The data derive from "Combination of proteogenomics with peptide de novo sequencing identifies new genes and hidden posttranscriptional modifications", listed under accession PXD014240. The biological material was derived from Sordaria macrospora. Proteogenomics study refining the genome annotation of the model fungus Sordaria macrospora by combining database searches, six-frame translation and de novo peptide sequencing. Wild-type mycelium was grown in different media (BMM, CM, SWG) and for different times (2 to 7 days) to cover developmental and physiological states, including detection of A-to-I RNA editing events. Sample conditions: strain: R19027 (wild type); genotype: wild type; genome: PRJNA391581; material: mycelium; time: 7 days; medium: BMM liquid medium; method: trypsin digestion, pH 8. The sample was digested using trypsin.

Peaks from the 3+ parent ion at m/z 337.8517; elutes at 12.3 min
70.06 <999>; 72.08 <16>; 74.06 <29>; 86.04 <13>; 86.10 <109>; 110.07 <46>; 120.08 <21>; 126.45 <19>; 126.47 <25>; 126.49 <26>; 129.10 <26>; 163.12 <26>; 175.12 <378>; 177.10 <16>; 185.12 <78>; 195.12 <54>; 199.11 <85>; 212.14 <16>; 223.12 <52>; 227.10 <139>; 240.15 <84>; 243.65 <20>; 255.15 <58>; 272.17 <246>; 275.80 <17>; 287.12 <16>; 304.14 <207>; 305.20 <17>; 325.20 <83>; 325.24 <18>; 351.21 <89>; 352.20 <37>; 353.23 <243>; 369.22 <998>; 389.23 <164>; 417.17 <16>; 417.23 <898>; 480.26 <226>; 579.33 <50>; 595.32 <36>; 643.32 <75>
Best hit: M(ox)RIPEPPR
Posterior probability: 0.99
Lower-ranked matches: -
Explained intensity: 90% | Bonds covered: 5 of 7 | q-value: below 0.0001 | Neutral mass: 1010.533 Da | Residues the ladder does not order: M1-R2, P4-E5
Fragment ions: 70.06: imm(P) | 86.10: imm(L/I) | 175.12: y1 | 185.12: y3++ | 199.11: internal-PE-CO | 227.10: internal-PE | 240.15: b2-CH4SO | 255.15: y2-NH3 | 272.17: y2 | 287.12: b2-NH3 | 304.14: b2 | 351.21: y3-H2O | 352.20: y3-NH3 | 353.23: b3-CH4SO | 369.22: y3 | 389.23: a3 | 417.23: b3 | 480.26: y4-H2O | 579.33: b5-CH4SO | 595.32: y5 | 643.32: b5